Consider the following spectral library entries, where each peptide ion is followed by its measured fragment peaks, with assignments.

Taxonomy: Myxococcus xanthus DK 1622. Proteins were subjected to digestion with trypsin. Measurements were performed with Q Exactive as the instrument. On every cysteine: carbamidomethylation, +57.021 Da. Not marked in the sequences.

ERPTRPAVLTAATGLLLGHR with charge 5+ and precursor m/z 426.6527
159.076(83) [int. TG]
171.113(83) [int. AV]
173.092(137) [int. TA]
175.119(334) [y(1)]
199.181(133)
212.102(107)
269.125(162) [b(2)-17]
272.160(214) [int. TGL]
284.199(96) [int. AVL]
286.151(131) [b(2)]
298.188(165) [y(5)(2+)]
312.179(120) [y(2)]
369.199(999) [y(3)]
383.240(190) [y(7)(2+)]
390.726(105)
404.726(325) [b(7)(2+)]
409.291(115)
433.764(242) [y(8)(2+)]
440.262(724)
454.259(944) [b(8)(2+)]
460.277(141) [y(9)-18(2+)]
469.282(117) [y(9)(2+)]
482.283(996) [y(4)]
496.804(482)
510.801(701) [b(9)(2+)]
539.313(171)
541.347(127)
547.330(143)
552.319(630) [b(10)-18(2+)]
561.326(482) [b(10)(2+)]
582.845(272)
587.838(124) [b(11)-18(2+)]
595.368(653) [y(5)]
596.845(483) [b(11)(2+)]
618.368(98)
632.362(167) [b(12)(2+)]
702.393(150) [b(14)-18(2+)]
708.452(90) [y(6)]
765.473(281) [y(7)]
866.522(98) [y(8)]
Assignment confidence: almost certain

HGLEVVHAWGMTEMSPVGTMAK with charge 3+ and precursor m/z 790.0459
171.113(542) [int. GL]
195.089(327) [b(2)]
261.156(331)
300.156(264) [int. GLE]
360.224(203)
386.709(999) [b(7)(2+)]
422.228(846) [b(8)(2+)]
437.214(176) [b(4)]
459.296(155)
501.272(186)
507.260(249) [y(5)]
515.268(192) [b(9)(2+)]
536.283(225) [b(5)]
543.779(877) [b(10)(2+)]
635.352(793) [b(6)]
650.816(218) [b(12)-18(2+)]
702.426(249)
703.384(654) [y(7)]
715.339(178) [b(13)-18(2+)]
724.339(275) [b(13)(2+)]
724.841(277) [b(13)(2+) 13C]
772.411(274) [b(7)]
831.465(201)
833.371(155) [b(15)(2+)]
843.446(171) [b(8)]
913.436(178)
921.453(333) [y(9)]
923.491(202)
969.550(339)
1036.581(193)
1050.506(240) [y(10)]
1078.493(206)
1098.588(179)
1135.655(158)
1136.655(202)
1151.539(341) [y(11)]
1230.637(236)
1231.636(242)
1339.607(443) [y(13)]
1525.698(295) [y(14)]
Assignment confidence: almost certain

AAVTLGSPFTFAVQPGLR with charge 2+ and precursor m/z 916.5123
129.102(111)
136.076(115)
143.082(81) [b(2)]
175.119(244) [y(1)]
183.149(69)
187.144(105) [int. TL-28]
197.128(108) [int. TL-18]
201.124(85) [int. VT]
211.145(75)
215.138(111) [int. TL]
242.150(179) [b(3)]
254.151(80) [int. AVT-18]
263.141(85)
268.167(83) [int. PGL]
272.163(75) [int. AVT]
293.114(70)
325.187(236) [b(4)-18]
339.202(122)
343.198(200) [b(4)]
357.214(78)
438.272(83) [b(5)-18]
442.277(401) [y(4)]
483.255(149)
501.275(70)
570.339(146) [y(5)]
572.344(133)
582.326(76) [b(7)-18]
669.405(69) [y(6)]
740.445(163) [y(7)]
887.509(113) [y(8)]
895.569(109)
925.548(509)
988.564(137) [y(9)]
1135.635(80) [y(10)]
1232.679(999) [y(11)]
1319.711(264) [y(12)]
1358.726(82) [y(13)-18]
1376.733(681) [y(13)]
1489.805(129) [y(14)]
1590.873(93) [y(15)]
Assignment confidence: almost certain

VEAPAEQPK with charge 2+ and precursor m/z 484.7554
70.066(195) [immonium P]
72.082(999) [immonium V]
84.082(26) [immonium K-17]
102.056(96) [immonium E]
129.103(40) [y(1)-18]
136.076(40)
141.102(84) [int. AP-28]
159.113(76)
169.097(115) [int. AP]
173.092(24) [int. EA-28]
175.120(31)
183.113(24)
187.108(31)
201.087(26) [int. EA]
201.123(648) [a(2)]
226.155(37) [y(2)-18]
229.118(877) [b(2)]
244.166(132) [y(2)]
251.104(15)
298.141(62) [int. EAP]
300.155(89) [b(3)]
335.182(502) [y(6)(2+)]
354.212(39) [y(3)-18]
355.196(58) [y(3)-17]
369.177(29) [int. EAPA]
370.700(47) [y(7)(2+)]
372.224(35) [y(3)]
398.205(16)
426.198(168) [int. PAEQ]
497.236(119)
501.267(47) [y(4)]
505.273(81)
572.305(128) [y(5)]
668.338(64)
669.356(402) [y(6)]
740.394(273) [y(7)]
783.362(75)
851.425(30) [y(8)-18]
869.441(59) [y(8)]
870.399(76)
Assignment confidence: almost certain

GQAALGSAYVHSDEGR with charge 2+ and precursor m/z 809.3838
136.076(116) [immonium Y]
186.087(568) [b(2)]
232.141(144) [y(2)]
257.125(599) [b(3)]
283.142(319)
328.162(347) [b(4)]
361.183(173) [y(3)]
441.248(97) [b(5)]
563.241(138) [y(5)]
700.302(481) [y(6)]
799.360(185) [y(7)]
824.391(118)
962.435(197) [y(8)]
1033.465(126) [y(9)]
1120.490(175) [y(10)]
1177.528(999) [y(11)]
1290.611(357) [y(12)]
Assignment confidence: almost certain

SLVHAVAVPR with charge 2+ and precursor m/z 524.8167
84.045(113)
84.082(222)
86.097(804) [immonium L/I]
88.040(138)
90.055(128)
102.055(109)
110.072(915) [immonium H]
120.081(126)
129.102(261)
136.076(90)
141.102(89)
147.113(82)
166.061(107)
169.097(155)
173.128(411) [a(2)]
175.119(246) [y(1)]
185.165(207)
201.123(515) [b(2)]
209.103(267) [int. HA]
237.134(165) [int. VH]
255.145(269) [y(2)-17]
272.172(260) [y(2)]
273.134(88)
278.116(85)
308.172(124) [int. VHA]
371.238(85) [y(3)]
375.225(999) [y(7)(2+)]
409.257(119) [a(4)]
424.758(216) [y(8)(2+)]
437.252(188) [b(4)]
442.279(233) [y(4)]
506.217(153)
508.289(97) [b(5)]
541.346(470) [y(5)]
600.308(85)
612.383(950) [y(6)]
697.362(156)
747.379(89)
749.443(521) [y(7)]
848.504(108) [y(8)]
Assignment confidence: almost certain